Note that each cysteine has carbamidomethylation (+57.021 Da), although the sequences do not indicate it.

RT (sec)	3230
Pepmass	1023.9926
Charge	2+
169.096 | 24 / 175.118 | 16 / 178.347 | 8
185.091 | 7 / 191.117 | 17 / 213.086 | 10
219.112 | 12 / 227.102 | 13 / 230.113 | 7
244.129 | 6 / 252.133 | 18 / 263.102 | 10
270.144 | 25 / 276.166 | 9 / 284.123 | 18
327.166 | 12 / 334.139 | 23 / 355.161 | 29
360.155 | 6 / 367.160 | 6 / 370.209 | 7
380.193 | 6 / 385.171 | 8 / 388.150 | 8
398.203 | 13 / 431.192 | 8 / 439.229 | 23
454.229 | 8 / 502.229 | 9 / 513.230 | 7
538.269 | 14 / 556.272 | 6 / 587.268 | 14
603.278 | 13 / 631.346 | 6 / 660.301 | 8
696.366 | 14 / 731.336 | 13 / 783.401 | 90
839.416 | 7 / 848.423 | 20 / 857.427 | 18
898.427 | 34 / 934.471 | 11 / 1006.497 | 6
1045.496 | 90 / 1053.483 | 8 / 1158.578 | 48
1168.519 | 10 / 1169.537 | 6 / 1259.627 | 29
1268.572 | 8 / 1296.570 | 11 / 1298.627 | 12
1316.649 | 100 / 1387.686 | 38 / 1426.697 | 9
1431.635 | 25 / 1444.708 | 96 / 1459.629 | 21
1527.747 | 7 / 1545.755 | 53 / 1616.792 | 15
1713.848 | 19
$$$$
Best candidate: AFDPATGAGTIFDSGTVYTR, 0.99
PTMs: none
Molecular formula: C91H135N23O31
Calculated monoisotopic mass: 2045.9694 Da
Intensity explained: 80%
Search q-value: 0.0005
Measured neutral mass: 2045.971 Da
Termini: one end was not made by the enzyme
Fragment matches:
y1 175.12
y2 276.17
y3 439.23
y6 696.37
y7 783.40
y8 898.43
y9 1045.50
y10 1158.58
y11 1259.63
y12 1316.65
y13 1387.69
y14 1444.71
y15 1545.76
y16 1616.79
y17 1713.85
y17++ 857.43
b2 219.11
b3 334.14
b4 431.19
b5 502.23
b6 603.28
b7 660.30
b8 731.34
y12-H2O 1298.63
y14-H2O 1426.70
y15-H2O 1527.75
y17-H2O++ 848.42
a2 191.12
int. PA 169.10
int. DP-CO 185.09
int. DP 213.09
int. ATG 230.11
int. PAT-H2O 252.13
int. FD 263.10
int. PAT 270.14
int. DPA 284.12
int. PATG 327.17
int. FDP 360.16
int. DPAT 385.17
int. PATGA 398.20

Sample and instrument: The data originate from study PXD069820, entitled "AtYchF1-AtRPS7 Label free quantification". Source organism: Arabidopsis thaliana. Recorded for this sample: material: whole seedlings; time: 11 days old. Protease used: trypsin. Fragmentation was carried out by HCD, with Orbitrap Fusion Lumos as the instrument.